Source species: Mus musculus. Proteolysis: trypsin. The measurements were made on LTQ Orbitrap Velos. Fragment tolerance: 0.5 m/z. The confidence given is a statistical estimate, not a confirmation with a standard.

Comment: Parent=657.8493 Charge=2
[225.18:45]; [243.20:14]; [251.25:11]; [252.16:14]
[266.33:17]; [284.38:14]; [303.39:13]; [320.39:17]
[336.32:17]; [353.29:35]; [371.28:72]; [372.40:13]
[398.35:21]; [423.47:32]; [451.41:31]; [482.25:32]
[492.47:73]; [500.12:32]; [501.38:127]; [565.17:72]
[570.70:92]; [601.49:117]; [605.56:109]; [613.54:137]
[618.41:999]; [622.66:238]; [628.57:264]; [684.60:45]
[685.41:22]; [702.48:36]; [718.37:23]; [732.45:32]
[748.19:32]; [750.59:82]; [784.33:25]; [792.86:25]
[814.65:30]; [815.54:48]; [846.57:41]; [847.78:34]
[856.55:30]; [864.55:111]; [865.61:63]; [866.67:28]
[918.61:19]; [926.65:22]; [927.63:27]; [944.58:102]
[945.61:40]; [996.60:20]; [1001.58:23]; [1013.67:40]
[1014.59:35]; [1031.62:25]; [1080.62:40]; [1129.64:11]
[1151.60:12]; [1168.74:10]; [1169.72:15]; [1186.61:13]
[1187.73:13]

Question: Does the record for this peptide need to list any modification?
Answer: No reportable modification.

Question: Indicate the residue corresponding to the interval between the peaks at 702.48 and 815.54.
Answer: Subtraction gives 113.06, which matches the residue mass of leucine or isoleucine (L/I) (113.08).

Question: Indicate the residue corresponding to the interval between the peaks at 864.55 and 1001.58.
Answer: The spacing of 137.03 matches histidine (H), whose residue mass is 137.06.

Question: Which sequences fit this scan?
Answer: ISLHNHLESHK
Probability: 99%

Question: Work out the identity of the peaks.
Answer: y3-H2O 353.29; y3 371.28; y3+i 372.40; a4 423.47; b4 451.41; y4-H2O 482.25; y8^2 501.38; y10^2 601.49; y5 613.54; b6 702.48; y6-H2O 732.45; y6 750.59; b7 815.54; y7-H2O 846.57; y7 864.55; y7+i 865.61; b8-H2O 926.65; b8-NH3 927.63; b8 944.58; b8+i 945.61; y8 1001.58; b9-H2O 1013.67; b9 1031.62; b10-NH3 1151.60

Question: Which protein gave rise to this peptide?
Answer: Zinc finger X-chromosomal protein (Zfx, P17012), residues 463 to 473.